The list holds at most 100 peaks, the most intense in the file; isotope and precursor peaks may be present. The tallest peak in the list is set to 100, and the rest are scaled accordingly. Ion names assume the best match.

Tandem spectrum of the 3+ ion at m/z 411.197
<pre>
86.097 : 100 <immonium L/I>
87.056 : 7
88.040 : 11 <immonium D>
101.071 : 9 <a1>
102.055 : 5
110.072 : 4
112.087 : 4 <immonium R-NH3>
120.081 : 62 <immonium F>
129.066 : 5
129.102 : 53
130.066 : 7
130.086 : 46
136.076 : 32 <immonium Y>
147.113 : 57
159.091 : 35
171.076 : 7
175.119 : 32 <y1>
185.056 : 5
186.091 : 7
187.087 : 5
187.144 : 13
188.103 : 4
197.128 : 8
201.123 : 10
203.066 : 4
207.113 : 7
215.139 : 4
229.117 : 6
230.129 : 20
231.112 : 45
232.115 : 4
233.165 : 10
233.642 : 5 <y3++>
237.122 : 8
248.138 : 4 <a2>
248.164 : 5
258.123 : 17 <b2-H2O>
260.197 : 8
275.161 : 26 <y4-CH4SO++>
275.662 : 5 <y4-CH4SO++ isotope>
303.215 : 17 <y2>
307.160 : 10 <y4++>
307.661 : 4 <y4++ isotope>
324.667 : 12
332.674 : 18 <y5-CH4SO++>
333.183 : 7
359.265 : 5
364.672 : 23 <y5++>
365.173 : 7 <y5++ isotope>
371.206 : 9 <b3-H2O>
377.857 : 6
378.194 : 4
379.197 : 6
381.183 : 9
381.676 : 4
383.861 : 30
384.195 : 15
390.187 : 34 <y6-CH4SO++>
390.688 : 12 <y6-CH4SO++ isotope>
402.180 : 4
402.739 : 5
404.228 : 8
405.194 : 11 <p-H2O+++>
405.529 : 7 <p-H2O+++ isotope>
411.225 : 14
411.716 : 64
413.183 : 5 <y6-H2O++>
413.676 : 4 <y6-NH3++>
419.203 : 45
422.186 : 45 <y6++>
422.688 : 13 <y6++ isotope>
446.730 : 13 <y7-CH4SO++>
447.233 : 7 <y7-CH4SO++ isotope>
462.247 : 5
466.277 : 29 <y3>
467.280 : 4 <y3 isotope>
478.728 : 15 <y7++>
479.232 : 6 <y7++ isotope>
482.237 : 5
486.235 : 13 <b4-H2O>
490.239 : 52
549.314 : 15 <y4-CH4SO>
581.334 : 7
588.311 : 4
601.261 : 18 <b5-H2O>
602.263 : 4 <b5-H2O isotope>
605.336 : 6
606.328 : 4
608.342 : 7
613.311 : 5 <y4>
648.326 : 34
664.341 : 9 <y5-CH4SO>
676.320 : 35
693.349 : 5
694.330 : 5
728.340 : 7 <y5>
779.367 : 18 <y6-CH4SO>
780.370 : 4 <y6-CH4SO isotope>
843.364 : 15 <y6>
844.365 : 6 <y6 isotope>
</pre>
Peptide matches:
1. QFIDDM[+15.9949]YKR: 99%
Chemical formula: C54H82N14O17S | Share of listed intensity explained: 47% | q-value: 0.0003 | Protein: Uncharacterized protein (PBR_0943, D8DSZ3) | Species: Segatella baroniae | Observed mass: 1230.569 Da

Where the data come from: The sample was obtained from Segatella baroniae B14. Conditions of this sample: strain: B14; material: cells; medium: M2-B. Digested with trypsin. Note that the data were acquired on Q Exactive HF with HCD fragmentation.